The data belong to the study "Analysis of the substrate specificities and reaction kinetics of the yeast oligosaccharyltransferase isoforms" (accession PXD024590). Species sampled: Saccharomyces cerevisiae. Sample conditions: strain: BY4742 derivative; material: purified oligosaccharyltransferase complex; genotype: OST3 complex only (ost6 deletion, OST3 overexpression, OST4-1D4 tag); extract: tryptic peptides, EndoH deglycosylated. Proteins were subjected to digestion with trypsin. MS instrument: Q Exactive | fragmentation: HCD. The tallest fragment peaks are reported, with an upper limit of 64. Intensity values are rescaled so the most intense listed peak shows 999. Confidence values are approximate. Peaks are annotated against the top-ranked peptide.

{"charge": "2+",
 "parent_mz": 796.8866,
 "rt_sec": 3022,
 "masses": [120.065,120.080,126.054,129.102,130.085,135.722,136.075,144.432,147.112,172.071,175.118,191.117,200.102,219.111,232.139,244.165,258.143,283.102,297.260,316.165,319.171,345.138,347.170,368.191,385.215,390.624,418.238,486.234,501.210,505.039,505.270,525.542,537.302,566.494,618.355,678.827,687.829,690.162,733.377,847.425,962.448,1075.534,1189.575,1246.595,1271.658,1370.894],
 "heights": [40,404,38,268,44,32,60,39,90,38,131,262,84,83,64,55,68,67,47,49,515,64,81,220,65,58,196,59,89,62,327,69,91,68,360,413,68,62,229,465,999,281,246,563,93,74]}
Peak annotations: 175.118 = y1 +R, 232.139 = y2 +G, 319.171 = y3 +S, 418.238 = y4 +V, 505.270 = y5 +S, 618.355 = y6 +L, 733.377 = y7 +D, 847.425 = y8 +N, 962.448 = y9 +D, 1075.534 = y10 +I, 1189.575 = y11 +N, 1246.595 = y12 +G, 687.829 = y13^2 +Q, 219.111 = b2 +FA, 347.170 = b3 +Q, 678.827 = y13-H2O^2, 501.210 = b5-NH3, 191.117 = a2, 172.071 = internal GN, 200.102 = internal AQ, 120.080 = immonium F
Possible sequences: {"FAQGNIDNDLSVSGR": "99%"}
Modified residues: none
Chemical formula: C66H105N21O25
Error: -0.3 ppm
From protein: Mitochondrial import receptor subunit TOM40 (TOM40, P23644)
Protein positions: 126-140
Taxon: Saccharomyces cerevisiae
Precursor neutral mass: 1591.759 Da
Cleavage: one end was not made by the enzyme
Residues whose order the peaks leave open: F1-A2